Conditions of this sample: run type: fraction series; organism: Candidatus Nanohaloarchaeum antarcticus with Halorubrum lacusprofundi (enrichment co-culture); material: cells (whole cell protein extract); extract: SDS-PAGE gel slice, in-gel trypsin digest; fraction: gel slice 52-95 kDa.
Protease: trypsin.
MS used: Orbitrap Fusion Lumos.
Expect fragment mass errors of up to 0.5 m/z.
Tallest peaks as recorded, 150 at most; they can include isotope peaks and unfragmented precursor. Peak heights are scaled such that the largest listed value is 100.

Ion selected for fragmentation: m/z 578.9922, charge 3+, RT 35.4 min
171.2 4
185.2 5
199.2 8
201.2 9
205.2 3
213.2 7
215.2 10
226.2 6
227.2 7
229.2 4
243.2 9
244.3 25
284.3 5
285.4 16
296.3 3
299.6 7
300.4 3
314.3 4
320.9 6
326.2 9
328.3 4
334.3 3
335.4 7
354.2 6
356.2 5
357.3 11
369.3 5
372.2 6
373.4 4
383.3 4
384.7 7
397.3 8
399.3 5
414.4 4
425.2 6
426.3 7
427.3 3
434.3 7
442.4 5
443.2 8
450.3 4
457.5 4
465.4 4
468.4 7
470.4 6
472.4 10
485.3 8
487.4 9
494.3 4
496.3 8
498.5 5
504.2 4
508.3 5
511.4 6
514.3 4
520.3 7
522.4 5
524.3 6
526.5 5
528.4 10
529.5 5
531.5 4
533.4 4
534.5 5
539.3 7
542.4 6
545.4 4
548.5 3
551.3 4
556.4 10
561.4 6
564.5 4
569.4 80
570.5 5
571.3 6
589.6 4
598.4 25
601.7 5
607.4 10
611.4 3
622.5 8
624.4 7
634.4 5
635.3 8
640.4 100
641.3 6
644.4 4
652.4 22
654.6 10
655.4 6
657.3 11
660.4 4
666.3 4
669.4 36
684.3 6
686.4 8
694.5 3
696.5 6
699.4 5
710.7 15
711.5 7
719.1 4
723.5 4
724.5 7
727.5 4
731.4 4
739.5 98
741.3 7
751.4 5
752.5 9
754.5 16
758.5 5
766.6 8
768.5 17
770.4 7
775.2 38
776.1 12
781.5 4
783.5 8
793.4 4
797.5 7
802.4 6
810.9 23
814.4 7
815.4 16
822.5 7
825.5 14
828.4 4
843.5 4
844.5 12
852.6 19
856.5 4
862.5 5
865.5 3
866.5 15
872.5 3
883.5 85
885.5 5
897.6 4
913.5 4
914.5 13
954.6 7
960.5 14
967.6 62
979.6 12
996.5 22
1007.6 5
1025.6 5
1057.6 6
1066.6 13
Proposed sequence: LIENQAVDIVAPDLPK
Posterior probability: 0.99
Calculated mass: 1733.9564 Da
Intensity explained: 46%
Cleavages seen: 12 of 15
Order not fixed by the main ion series: L1-E3, P15-K16
Matched peaks: a2+ (199.2), y2+ (244.3), y5++ (285.4), a3+ (328.3), b3+ (356.2), y3+ (357.3), b4+ (470.4), y4+ (472.4), y5+ or y11++ (569.4), b5+ (598.4), y6-H2O+ (622.5), y6+ (640.4), y6+ iso1 (641.3), b6-NH3+ (652.4), b6+ (669.4), y7+ (739.5), b7+ (768.5), y8+ (852.6), b8-NH3+ (866.5), b8+ (883.5), y9+ (967.6), b9-NH3+ (979.6), b9+ (996.5), y10+ (1066.6)